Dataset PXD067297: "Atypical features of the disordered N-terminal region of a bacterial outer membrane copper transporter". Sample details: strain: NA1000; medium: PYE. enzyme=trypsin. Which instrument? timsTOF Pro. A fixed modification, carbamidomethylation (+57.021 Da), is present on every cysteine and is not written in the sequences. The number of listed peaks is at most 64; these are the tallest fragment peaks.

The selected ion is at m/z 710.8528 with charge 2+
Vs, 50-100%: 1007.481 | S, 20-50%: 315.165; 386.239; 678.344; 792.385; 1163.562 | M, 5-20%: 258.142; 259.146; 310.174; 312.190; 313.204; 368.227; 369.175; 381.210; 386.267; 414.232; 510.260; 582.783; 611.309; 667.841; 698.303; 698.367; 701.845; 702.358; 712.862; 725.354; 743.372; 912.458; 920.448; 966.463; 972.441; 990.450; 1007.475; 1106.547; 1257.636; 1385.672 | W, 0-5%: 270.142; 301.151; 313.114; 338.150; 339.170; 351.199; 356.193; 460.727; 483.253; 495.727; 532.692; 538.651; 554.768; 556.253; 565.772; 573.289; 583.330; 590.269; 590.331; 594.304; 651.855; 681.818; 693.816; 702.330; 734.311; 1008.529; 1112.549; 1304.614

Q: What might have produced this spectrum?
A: SGLGVSQNPAEAYK
ID confidence: almost certain, 99%
Alternative assignments: -

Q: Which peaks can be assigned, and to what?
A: 258.142 (b3), 310.174 (y2), 315.165 (b4), 369.175 (int(PAEA)), 381.210 (y3), 386.239 (a5), 414.232 (b5), 460.727 (y8^2), 483.253 (b6-H2O), 495.727 (y9-NH3^2), 510.260 (y4), 573.289 (y11-H2O^2), 611.309 (b7-H2O), 678.344 (y6), 701.845 (precursor-H2O^2), 702.330 (precursor-NH3^2), 725.354 (b8-H2O), 743.372 (b8), 792.385 (y7), 920.448 (y8), 990.450 (y9-NH3), 1007.481 (y9), 1106.547 (y10), 1163.562 (y11)

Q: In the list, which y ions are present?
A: y2, y3, y4, y6, y7, y8, y9, y10 and y11.

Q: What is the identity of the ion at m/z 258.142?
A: Peak at m/z 258.142, assigned b3: the first 3 residues (SGL), charge 1+.

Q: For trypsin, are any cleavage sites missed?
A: No.

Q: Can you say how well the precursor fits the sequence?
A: m/z calculated: 710.8570. Resulting error: -5.9 ppm.